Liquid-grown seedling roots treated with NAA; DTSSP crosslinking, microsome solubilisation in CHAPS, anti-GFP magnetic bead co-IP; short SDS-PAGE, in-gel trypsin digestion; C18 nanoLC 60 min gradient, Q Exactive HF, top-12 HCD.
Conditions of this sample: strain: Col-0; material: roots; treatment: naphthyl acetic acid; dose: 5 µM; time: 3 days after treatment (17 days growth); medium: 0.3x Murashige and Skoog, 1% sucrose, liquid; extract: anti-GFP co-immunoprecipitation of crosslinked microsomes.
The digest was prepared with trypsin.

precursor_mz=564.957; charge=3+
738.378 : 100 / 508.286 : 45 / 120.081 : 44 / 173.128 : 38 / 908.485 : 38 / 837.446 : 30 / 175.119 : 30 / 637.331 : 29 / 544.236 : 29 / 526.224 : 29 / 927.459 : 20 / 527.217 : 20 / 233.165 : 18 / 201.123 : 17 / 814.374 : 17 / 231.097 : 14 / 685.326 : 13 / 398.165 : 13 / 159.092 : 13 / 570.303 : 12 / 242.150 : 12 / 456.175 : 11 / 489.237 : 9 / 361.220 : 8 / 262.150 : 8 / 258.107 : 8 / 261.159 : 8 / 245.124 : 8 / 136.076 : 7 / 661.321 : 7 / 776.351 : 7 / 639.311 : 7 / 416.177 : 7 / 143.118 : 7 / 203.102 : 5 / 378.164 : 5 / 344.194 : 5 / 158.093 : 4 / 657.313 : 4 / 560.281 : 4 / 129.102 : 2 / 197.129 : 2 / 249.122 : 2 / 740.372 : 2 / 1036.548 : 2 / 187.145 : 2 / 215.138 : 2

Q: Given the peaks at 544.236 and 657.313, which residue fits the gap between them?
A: The observed gap, 113.077, agrees with the residue mass of leucine or isoleucine (L/I), 113.084.

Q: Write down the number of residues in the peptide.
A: Residues: 16.

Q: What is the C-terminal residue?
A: That is arginine (R).

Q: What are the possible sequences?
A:
- QSAEGAIQAVTEFVSR - 0.99

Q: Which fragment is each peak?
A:
ion	m/z
F immonium	120.081
y1-NH3	158.093
int. VT-CO	173.128
y1	175.119
int. VT	201.123
int. TE-CO	203.102
int. TE	231.097
int. IQ	242.150
y2-NH3	245.124
int. AEG	258.107
y2	262.150
y3-NH3	344.194
y3	361.220
int. TEF	378.164
b4-H2O	398.165
b4	416.177
b5-NH3	456.175
y4	508.286
b6-H2O	526.224
b6	544.236
y5	637.331
b7-H2O	639.311
b7	657.313
y6	738.378
y7	837.446
y8	908.485
y9	1036.548

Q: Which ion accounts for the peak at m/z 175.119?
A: mz=175.119; ion=y1; description=the last residue (R), charge 1+

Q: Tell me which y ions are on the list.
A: y1, y2, y3, y4, y5, y6, y7, y8 and y9.

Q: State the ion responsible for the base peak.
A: m/z: 738.378 | Ion: y6 | Description: the last 6 residues (TEFVSR), charge 1+